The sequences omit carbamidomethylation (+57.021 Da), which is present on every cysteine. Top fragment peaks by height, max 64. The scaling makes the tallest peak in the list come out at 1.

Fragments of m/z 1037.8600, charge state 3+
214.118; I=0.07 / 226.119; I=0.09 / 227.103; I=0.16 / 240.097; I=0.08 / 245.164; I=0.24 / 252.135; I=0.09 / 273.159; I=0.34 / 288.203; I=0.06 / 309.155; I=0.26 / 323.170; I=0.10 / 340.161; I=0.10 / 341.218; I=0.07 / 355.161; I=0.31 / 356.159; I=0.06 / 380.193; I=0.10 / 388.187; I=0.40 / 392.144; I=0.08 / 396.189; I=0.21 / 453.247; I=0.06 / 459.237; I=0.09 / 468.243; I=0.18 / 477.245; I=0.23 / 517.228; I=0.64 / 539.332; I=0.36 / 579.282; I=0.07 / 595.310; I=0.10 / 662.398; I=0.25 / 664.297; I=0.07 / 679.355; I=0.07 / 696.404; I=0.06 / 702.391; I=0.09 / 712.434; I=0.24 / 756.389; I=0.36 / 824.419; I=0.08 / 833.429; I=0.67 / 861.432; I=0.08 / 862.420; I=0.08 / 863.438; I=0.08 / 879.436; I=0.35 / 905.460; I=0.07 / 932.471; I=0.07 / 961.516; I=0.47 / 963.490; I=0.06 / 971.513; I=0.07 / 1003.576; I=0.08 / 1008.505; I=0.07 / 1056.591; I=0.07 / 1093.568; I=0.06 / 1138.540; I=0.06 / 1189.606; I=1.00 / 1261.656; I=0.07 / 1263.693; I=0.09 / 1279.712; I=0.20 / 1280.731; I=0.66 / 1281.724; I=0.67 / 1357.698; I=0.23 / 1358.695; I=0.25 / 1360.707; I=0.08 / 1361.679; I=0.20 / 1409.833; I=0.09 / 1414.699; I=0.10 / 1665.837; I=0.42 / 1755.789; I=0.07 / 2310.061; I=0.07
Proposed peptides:
  LFFSQQQPEQ(deam)LVPGPGPAPMPSDFQVLR, probability 55%
  LFFSQQQPEQLVPGPGPAPMPSDFQVLR as its M+1 isotope, probability 35%
Taxon: Homo sapiens
Neutral mass: 3110.558 Da
Assignments (first sequence): 226.119 = int(GPA), 252.135 = int(PGP), 288.203 = y2, 309.155 = int(PGPG), 323.170 = int(PGPA), 341.218 = int(QVL), 355.161 = int(QPE), 477.245 = b4-H2O, 595.310 = y10(2+), 662.398 = y5, 679.355 = y12(2+), 756.389 = y14(2+), 824.419 = y16-H2O(2+), 833.429 = y16(2+), 861.432 = b7-H2O, 862.420 = b7-NH3, 879.436 = b7, 961.516 = y8, 1189.606 = y10, 1357.698 = y12, 1358.695 = y12+i, 1414.699 = y13, 1665.837 = y16

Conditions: In terms of species, the sample is from Homo sapiens. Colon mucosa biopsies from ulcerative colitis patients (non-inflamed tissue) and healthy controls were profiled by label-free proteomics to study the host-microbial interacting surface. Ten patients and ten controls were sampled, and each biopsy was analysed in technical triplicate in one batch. Sample details: material: colon mucosa biopsy (sigmoid); clinical group: healthy control; method: nanoLC C18, Q Exactive Plus, positive DDA, label-free. Digest: trypsin. Ions fragmented via HCD.